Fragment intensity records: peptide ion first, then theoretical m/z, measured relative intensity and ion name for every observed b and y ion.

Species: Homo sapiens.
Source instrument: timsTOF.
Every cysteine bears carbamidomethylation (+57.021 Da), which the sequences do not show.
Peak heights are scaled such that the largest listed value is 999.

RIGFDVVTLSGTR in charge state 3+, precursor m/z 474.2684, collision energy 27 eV
327.2139 613 b3
333.1881 353 y3
420.2201 739 y4
533.3042 604 y5
589.3093 504 b5
634.3519 999 y6
688.3777 210 b6
733.4203 537 y7

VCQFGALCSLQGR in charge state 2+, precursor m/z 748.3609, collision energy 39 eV
388.1649 163 b3
833.4298 418 y7
904.4669 596 y8
961.4884 999 y9
1108.5568 465 y10
1236.6154 457 y11

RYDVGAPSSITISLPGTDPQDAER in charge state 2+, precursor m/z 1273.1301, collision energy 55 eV
618.2842 224 y5
715.3369 579 y6
846.4105 84 b8
931.4116 756 y8
933.4424 710 b9
988.4330 850 y9
1285.6019 999 y12

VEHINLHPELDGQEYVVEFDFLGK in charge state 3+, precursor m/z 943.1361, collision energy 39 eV
366.1772 674 b3
464.2867 131 y4
477.7502 382 y8^2
479.2613 303 b4
535.2749 468 b9^2
579.3137 674 y5
591.8170 411 b10^2
593.3042 365 b5
649.3304 280 b11^2
673.3373 405 y11^2
706.3882 257 b6
726.3821 577 y6
741.8704 737 b13^2
806.3917 685 b14^2
823.3909 999 y14^2
843.4471 537 b7
855.4247 440 y7
887.9234 354 b15^2
937.4576 845 b16^2
944.4542 582 y16^2
954.4931 674 y8
986.9918 474 b17^2
992.9806 63 y17^2
1051.5131 171 b18^2
1053.5615 388 y9
1061.5100 440 y18^2
1182.5608 143 b20^2
1216.6249 280 y10
1231.6156 514 y21^2
1256.0950 400 b21^2
1300.1450 297 y22^2
1345.6675 51 y11

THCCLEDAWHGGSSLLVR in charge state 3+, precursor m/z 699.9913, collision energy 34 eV
239.1139 293 b2
399.1445 244 b3
463.2643 711 y9^2
556.3040 500 y10^2
559.1752 423 b4
587.2263 445 b9^2
591.8226 429 y11^2
649.3360 418 y12^2
655.7557 299 b10^2
672.2592 434 b5
674.4196 282 y6
731.4410 114 y7
788.4625 739 y8
801.3018 467 b6
850.4147 391 y15^2
916.3287 380 b7
925.5214 179 y9
930.4300 999 y16^2
987.3659 271 b8
1111.6007 293 y10
1173.4452 49 b9

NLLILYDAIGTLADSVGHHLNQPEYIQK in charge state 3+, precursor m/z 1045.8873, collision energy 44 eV
228.1343 251 b2
341.2183 765 b3
388.2554 192 y3
454.3024 999 b4
551.3188 108 y4
567.3865 996 b5
680.3614 98 y5
730.4498 437 b6
732.3731 98 y12^2
777.4141 409 y6
825.4233 328 y14^2
845.4767 203 b7
882.9368 251 y15^2
905.4727 84 y7
916.5139 105 b8
918.4554 238 y16^2
974.9974 367 y17^2
1002.5311 269 b19^2
1019.5156 227 y8
1025.5212 370 y18^2
1029.5979 129 b9
1054.0320 475 y19^2
1059.0731 185 b20^2
1086.6194 283 b10
1110.5740 367 y20^2
1132.5997 70 y9
1146.0925 175 y21^2
1187.6670 73 b11
1203.6061 353 y22^2
1285.1377 479 y23^2
1341.6797 262 y24^2
1398.2218 419 y25^2
1406.7175 73 y11
1454.7638 300 y26^2

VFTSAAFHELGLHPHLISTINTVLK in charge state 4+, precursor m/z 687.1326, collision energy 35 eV
348.1918 527 b3
359.2653 309 y3
431.2163 490 b8^2
460.3130 354 y4
574.3559 91 y5
619.8770 818 y11^2
668.4034 708 y12^2
821.9856 627 y15^2
875.5197 699 y8
878.5276 999 y16^2
943.0489 536 y17^2
988.6037 608 y9
1011.5784 563 y18^2
1085.1125 672 y19^2
1101.6877 390 y10
1238.7467 272 y11

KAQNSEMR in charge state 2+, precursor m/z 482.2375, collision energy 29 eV
522.2341 797 y4
636.2770 135 y5
658.3155 175 b6
764.3356 797 y6
835.3727 999 y7

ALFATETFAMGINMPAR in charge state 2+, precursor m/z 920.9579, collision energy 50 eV
343.2088 673 y3
403.2340 999 b4
474.2493 514 y4
504.2816 290 b5
588.2922 550 y5
701.3763 311 y6
758.3978 463 y7
889.4382 268 y8
960.4753 159 y9
1107.5438 890 y10
1208.5914 507 y11
1337.6340 152 y12

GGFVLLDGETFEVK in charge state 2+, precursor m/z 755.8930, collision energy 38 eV
262.1186 908 b3
361.1870 674 b4
474.2711 833 b5
623.3399 325 y5
752.3825 189 y6
809.4039 462 y7
924.4309 999 y8
1037.5150 893 y9
1150.5990 605 y10

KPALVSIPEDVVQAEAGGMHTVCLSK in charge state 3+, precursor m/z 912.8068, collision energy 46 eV
234.1448 441 y2
347.2289 423 y3
468.2816 521 b9^2
507.2596 600 y4
509.3446 417 b5
516.7519 662 y9^2
545.2626 165 y10^2
575.3293 466 b11^2
580.7812 895 y11^2
596.3766 460 b6
606.3279 398 y5
624.8635 319 b12^2
645.3025 484 y12^2
707.3756 447 y6
709.4607 288 b7
844.4346 447 y7
1014.4799 441 y19^2
1050.5830 116 b10
1071.0220 999 y20^2
1089.5179 374 y10
1149.6514 343 b11
1160.5551 276 y11
1248.7198 233 b12

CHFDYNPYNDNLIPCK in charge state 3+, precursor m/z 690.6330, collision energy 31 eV
307.1435 508 y2
404.1962 475 y3
419.1529 884 b6^2
517.2803 295 y4
617.3002 901 y10^2
630.3643 467 y5
720.7673 901 b11^2
723.2555 303 b5
744.4073 188 y6
777.3093 491 b12^2
837.2985 712 b6
859.4342 270 y7
934.3512 172 b7
973.4771 999 y8
1097.4146 565 b8
1136.5405 459 y9
1211.4575 590 b9
1326.4844 197 b10

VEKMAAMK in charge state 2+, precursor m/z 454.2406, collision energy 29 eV
278.1533 812 y2
420.2275 999 y4
488.2537 496 b4
559.2908 658 b5
630.3279 496 b6
761.3685 297 b7
808.4056 226 y7